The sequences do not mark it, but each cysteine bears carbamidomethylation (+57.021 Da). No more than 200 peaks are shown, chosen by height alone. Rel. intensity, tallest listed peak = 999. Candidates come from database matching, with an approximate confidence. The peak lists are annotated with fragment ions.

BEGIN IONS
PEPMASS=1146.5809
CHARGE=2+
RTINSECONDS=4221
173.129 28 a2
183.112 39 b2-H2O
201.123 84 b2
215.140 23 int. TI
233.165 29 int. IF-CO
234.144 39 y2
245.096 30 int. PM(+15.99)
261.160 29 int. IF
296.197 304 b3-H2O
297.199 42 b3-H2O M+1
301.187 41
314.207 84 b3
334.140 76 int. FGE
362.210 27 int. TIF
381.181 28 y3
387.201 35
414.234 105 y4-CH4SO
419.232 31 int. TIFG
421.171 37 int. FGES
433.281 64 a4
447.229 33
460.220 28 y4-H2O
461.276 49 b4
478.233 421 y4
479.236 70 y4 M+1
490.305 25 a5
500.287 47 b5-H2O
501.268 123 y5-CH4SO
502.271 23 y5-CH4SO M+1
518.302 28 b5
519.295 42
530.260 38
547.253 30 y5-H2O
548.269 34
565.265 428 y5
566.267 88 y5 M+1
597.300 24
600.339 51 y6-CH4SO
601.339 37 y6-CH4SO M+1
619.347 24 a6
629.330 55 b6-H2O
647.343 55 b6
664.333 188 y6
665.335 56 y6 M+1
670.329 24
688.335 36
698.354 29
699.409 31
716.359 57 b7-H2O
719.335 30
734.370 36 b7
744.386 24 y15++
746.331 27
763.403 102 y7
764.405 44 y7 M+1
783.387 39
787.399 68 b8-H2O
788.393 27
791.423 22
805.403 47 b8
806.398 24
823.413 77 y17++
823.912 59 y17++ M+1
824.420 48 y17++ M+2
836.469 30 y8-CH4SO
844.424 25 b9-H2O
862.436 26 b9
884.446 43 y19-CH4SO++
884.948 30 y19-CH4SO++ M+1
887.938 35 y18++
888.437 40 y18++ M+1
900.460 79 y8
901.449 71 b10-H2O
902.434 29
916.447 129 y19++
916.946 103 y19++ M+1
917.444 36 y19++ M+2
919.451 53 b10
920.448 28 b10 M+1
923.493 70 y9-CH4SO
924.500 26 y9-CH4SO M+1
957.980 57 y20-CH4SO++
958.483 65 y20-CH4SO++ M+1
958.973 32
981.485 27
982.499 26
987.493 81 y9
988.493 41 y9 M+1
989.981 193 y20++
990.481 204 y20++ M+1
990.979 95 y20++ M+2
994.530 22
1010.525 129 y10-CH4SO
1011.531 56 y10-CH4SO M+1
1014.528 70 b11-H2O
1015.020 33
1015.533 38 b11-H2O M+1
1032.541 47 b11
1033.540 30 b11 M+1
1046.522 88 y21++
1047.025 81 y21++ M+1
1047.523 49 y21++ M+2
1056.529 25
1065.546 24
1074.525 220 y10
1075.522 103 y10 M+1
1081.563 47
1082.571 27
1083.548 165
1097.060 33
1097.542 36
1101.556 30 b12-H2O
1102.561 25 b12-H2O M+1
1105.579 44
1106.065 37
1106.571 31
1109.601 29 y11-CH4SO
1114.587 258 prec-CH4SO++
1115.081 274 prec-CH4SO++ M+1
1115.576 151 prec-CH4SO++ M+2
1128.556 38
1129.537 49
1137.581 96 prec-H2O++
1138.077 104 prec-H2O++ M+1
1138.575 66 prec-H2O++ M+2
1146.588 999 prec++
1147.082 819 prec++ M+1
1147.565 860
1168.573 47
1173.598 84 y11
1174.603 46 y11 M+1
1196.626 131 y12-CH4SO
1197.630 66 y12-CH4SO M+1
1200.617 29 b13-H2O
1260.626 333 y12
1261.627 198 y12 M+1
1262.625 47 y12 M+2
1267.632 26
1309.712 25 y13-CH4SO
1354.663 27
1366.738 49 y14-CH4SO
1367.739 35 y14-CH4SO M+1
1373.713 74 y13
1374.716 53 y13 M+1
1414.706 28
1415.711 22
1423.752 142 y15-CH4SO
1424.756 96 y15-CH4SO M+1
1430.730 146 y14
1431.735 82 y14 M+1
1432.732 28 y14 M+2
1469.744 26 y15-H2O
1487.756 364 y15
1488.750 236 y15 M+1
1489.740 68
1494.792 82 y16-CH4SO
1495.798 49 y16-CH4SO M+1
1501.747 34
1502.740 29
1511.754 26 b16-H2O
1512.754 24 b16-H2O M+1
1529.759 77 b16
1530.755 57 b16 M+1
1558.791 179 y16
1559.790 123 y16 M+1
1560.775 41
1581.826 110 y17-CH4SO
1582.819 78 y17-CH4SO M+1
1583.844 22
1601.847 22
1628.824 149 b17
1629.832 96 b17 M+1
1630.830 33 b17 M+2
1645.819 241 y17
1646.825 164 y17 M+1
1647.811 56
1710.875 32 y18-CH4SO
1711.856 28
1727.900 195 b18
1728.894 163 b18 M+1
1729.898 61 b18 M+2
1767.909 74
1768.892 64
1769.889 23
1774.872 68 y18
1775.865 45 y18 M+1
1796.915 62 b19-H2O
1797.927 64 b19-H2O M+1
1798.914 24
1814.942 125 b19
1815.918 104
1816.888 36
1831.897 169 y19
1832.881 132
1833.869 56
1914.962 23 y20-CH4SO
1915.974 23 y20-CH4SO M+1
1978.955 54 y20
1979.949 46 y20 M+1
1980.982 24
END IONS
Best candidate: VTIFGESAGGISVSSHVVSPM(+15.99)SK (0.99)
Chemical formula: C99H162N26O34S | Monoisotopic mass: 2291.1467 Da | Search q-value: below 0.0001 | Taxon: Mus musculus | Precursor neutral mass: 2291.147 Da

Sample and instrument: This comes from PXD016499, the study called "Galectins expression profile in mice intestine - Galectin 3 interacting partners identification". The biological material was derived from Mus musculus. The sample: strain: C57BL/6; material: jejunum enterocytes. Proteolysis: trypsin. Spectra were acquired by HCD fragmentation.